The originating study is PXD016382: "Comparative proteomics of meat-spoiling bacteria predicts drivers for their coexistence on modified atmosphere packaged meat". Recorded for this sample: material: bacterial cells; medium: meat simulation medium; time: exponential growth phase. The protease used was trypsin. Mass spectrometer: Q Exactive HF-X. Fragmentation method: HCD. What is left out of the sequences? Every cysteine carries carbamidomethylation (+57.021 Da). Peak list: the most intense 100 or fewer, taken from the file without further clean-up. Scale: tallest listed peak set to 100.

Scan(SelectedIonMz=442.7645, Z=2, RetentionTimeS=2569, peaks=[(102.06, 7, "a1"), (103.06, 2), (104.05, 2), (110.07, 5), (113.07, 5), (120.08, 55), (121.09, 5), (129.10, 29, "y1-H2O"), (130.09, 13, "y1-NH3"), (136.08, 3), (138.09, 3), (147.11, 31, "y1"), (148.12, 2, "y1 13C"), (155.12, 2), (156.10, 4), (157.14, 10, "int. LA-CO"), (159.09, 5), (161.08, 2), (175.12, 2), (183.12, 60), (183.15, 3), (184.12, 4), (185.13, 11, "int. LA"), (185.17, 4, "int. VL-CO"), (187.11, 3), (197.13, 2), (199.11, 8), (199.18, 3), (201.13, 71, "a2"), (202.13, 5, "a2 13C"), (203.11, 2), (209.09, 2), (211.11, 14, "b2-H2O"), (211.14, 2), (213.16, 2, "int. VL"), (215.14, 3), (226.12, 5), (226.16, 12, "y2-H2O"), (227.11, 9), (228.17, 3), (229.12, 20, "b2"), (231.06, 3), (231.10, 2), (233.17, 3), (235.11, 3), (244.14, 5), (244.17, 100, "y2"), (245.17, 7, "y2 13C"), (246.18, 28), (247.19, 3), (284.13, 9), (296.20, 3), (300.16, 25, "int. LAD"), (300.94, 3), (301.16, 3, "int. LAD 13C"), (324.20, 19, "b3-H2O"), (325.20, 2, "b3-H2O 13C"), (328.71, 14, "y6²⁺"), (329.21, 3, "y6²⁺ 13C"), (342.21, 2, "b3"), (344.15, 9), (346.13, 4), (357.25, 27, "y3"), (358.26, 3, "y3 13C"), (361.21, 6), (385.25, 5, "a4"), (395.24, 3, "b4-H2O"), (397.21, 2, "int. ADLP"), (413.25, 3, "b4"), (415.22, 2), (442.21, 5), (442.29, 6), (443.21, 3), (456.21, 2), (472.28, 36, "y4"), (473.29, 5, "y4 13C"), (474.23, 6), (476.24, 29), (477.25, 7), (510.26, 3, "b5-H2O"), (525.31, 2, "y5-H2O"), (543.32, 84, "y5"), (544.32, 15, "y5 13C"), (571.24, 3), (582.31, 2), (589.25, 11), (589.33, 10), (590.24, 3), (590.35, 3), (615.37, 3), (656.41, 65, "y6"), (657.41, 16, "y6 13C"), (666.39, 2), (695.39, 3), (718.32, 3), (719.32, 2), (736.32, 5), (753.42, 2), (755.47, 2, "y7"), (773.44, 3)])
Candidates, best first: {"EVLADLPK": 0.99}
Mods: none
Molecular formula: C40H69N9O13
Mass error: +14.6 ppm